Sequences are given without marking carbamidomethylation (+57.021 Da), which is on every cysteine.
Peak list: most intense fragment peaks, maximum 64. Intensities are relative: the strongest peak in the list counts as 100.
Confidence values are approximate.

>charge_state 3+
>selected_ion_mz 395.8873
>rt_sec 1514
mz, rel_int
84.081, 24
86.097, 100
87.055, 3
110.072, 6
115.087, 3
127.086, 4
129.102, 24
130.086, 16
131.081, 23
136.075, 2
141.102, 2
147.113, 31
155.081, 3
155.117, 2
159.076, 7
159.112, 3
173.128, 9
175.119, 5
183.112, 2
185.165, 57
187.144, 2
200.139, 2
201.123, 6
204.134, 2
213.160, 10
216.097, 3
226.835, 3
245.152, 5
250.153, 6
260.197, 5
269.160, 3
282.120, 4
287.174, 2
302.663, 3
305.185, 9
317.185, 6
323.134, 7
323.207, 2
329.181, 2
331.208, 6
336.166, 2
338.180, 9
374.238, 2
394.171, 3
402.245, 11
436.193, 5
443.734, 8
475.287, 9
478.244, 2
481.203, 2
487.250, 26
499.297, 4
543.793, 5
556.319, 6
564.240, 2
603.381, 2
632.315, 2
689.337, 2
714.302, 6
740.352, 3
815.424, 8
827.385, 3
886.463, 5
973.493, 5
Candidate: VLSAD[Dehydrated]DKTNIK (45%) / VLSADD[Dehydrated]KTNIK (45%)
Precursor neutral mass: 1184.640 Da
Annotated peaks under the best match: 84.081 -> immonium K-NH3; 86.097 -> immonium L/I; 87.055 -> immonium N; 129.102 -> y1-H2O; 130.086 -> y1-NH3; 131.081 -> int(SA-CO); 147.113 -> y1; 159.076 -> int(SA); 173.128 -> int(LS-CO); 183.112 -> int(LS-H2O); 185.165 -> a2; 201.123 -> int(LS); 213.160 -> b2; 216.097 -> int(TN); 260.197 -> y2; 329.181 -> int(TNI); 374.238 -> y3; 443.734 -> y8++; 475.287 -> y4; 478.244 -> y9-H2O++; 487.250 -> y9++; 543.793 -> y10++; 603.381 -> y5; 815.424 -> y7; 886.463 -> y8; 973.493 -> y9

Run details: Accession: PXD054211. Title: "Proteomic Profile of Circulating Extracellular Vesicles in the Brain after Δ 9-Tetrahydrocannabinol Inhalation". The analysed material came from Rattus norvegicus. The study asks whether inhaled delta-9-tetrahydrocannabinol (THC) changes the protein cargo of extracellular vesicles circulating in rat cerebrospinal fluid. Male and female rats received acute (single 1 h session) or chronic (14 days) aerosolized THC or vehicle; CSF from 3 rats of the same sex and treatment was pooled per sample and EVs were analysed by label-free proteomics. Sample details: strain: Wistar; material: cerebrospinal fluid extracellular vesicles; extract: size-exclusion EV isolation, RIPA lysis, tryptic digest. Proteins were digested with trypsin. The instrument used was Q Exactive HF-X.